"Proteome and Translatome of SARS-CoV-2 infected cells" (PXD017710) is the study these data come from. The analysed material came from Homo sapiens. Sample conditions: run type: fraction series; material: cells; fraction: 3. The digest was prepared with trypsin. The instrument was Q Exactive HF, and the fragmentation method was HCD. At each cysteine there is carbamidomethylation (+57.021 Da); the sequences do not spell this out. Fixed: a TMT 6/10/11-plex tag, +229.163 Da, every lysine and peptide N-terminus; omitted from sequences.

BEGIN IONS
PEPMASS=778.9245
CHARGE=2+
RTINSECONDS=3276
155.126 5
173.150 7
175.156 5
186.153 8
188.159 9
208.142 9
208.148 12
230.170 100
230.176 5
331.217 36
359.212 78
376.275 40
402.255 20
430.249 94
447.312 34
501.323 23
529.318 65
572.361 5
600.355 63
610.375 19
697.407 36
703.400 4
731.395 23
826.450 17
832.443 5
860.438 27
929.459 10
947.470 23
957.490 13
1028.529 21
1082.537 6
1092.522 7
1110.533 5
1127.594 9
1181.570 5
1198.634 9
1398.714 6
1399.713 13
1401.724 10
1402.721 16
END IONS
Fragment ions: y1 +K (376.28), y2 +A (447.31), y3 +Y (610.38), y4 +S (697.41), y5 +E (826.45), y6 +M (957.49), y7 +A (1028.53), y8 +V (1127.59), y9 +A (1198.63), b1 +E (359.21), b2 +A (430.25), b3 +V (529.32), b4 +A (600.36), b5 +M (731.40), b6 +E (860.44), b7 +S (947.47), b8 +Y (1110.53), b9 +A (1181.57), b7-H2O (929.46), b8-H2O (1092.52), a1 (331.22), a2 (402.26), a3 (501.32), a4 (572.36), a5 (703.40), a6 (832.44), a8 (1082.54), whole tag (230.17)
Peptide matches:
1. EAVAMESYAK 0.99
Modified residues: only the fixed ones; Mass error: +1.5 ppm; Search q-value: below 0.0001; From protein: T-complex protein 1 subunit beta (CCT2, P78371); Location: 432-441; Stretches of unproven order: none